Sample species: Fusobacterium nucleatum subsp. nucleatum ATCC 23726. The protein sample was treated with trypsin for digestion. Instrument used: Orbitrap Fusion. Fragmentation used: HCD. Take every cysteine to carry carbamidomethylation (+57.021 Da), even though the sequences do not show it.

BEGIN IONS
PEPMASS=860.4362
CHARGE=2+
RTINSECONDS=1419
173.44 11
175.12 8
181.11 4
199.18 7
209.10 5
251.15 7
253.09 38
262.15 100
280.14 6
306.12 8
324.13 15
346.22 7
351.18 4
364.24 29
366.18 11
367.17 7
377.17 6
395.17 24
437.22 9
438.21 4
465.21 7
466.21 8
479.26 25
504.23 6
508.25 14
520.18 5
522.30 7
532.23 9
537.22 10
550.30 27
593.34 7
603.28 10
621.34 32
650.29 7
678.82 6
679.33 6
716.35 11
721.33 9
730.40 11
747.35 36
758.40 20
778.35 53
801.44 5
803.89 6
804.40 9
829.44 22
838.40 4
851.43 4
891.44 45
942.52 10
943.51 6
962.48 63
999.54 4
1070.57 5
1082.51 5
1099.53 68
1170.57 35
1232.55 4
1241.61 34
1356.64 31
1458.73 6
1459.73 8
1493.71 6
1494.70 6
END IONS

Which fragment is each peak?
y1 (175.12) | int. AH-CO (181.11) | a2 (199.18) | int. AH (209.10) | int. LH (251.15) | int. HD (253.09) | y2 (262.15) | int. AAH (280.14) | int. HDA (324.13) | b3-H2O (346.22) | int. AAHA (351.18) | b3 (364.24) | int. LHD (366.18) | y3 (377.17) | int. HDAA (395.17) | y8-H2O^2+ (437.22) | b4 (479.26) | y4-NH3 (520.18) | a5 (522.30) | y4 (537.22) | b5 (550.30) | a6 (593.34) | b6 (621.34) | y5 (650.29) | y13^2+ (678.82) | y13^2+ isotope (679.33) | y6 (721.33) | a7 (730.40) | y14^2+ (747.35) | b7 (758.40) | y7 (778.35) | a8 (801.44) | y15^2+ (803.89) | y15^2+ isotope (804.40) | b8 (829.44) | p-H2O^2+ (851.43) | y8 (891.44) | b9 (942.52) | y9 (962.48) | b10 (999.54) | b11 (1070.57) | y10-NH3 (1082.51) | y10 (1099.53) | y11 (1170.57) | y12 (1241.61) | y13 (1356.64) | b14 (1458.73) | b14 isotope (1459.73) | y14 (1493.71) | y14 isotope (1494.70)

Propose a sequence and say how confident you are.
ILHDAAHAIGAICDSR
Confidence: very strong, 99%

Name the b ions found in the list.
b3, b4, b5, b6, b7, b8, b9, b10, b11 and b14.